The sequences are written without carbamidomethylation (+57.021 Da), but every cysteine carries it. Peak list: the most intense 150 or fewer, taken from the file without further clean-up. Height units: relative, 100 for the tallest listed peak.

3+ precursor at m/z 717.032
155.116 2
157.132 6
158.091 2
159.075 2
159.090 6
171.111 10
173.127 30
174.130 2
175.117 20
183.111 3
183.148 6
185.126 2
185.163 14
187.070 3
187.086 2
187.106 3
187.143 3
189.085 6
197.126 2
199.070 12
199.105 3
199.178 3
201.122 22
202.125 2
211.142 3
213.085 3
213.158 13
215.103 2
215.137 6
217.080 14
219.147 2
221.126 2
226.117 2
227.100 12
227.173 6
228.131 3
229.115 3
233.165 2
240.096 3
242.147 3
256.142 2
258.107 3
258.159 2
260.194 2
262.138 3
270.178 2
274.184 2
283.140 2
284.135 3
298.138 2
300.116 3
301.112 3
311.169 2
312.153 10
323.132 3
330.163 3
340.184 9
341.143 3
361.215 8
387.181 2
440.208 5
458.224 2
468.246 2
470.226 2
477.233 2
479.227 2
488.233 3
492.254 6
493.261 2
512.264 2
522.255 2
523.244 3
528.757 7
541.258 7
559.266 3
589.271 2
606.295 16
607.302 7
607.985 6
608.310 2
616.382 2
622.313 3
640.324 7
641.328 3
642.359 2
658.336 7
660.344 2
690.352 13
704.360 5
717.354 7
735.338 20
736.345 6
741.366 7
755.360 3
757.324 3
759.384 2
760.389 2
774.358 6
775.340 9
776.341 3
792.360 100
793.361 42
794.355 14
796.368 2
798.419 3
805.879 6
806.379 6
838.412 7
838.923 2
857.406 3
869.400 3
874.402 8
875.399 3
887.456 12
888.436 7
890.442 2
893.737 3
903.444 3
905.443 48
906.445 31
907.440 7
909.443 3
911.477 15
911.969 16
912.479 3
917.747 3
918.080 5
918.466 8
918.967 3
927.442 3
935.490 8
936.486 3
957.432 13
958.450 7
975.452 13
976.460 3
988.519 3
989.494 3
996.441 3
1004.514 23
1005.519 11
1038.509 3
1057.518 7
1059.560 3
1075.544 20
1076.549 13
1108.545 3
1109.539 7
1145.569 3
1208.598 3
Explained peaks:
158.091 → y1-NH3
159.075 → int(GE-CO)
171.111 → int(VA)
173.127 → a2
174.130 → a2 13C
175.117 → y1
183.111 → b2-H2O
185.163 → int(VI-CO)
187.070 → int(GE)
187.106 → int(SV)
189.085 → int(TD-CO)
199.070 → int(TD-H2O)
201.122 → b2
202.125 → b2 13C
213.158 → int(VI)
217.080 → int(TD)
229.115 → int(VE)
240.096 → int(EQ-H2O)
258.107 → int(EQ)
270.178 → int(VAV)
274.184 → y2
301.112 → int(GEN)
312.153 → b3-H2O
330.163 → b3
361.215 → y3
387.181 → int(DTVA)
440.208 → b4-H2O
458.224 → b4
492.254 → y4
493.261 → y4 13C
541.258 → b5-H2O
559.266 → b5
589.271 → y5-NH3
606.295 → y5
607.302 → y17 3+
640.324 → b6-H2O
641.328 → b6-H2O 13C
658.336 → b6
735.338 → y6
736.345 → y6 13C
741.366 → b7-H2O
759.384 → b7
760.389 → b7 13C
774.358 → y7-H2O
775.340 → y7-NH3
776.341 → y7-NH3 13C
792.360 → y7
793.361 → y7 13C
874.402 → b8
875.399 → b8 13C
905.443 → y8
906.445 → y8 13C
957.432 → b9-H2O
975.452 → b9
976.460 → b9 13C
1004.514 → y9
1005.519 → y9 13C
1075.544 → y10
1076.549 → y10 13C
1145.569 → b11
Ranking:
* TVEQTVTDTVAVIGENMSVR, near certain, 99%
Modified residues: none | Calculated monoisotopic mass: 2148.0732 Da | Cleavages seen: 18 of 19 | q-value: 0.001

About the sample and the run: Proteolysis: trypsin. Instrument for these spectra: Q Exactive.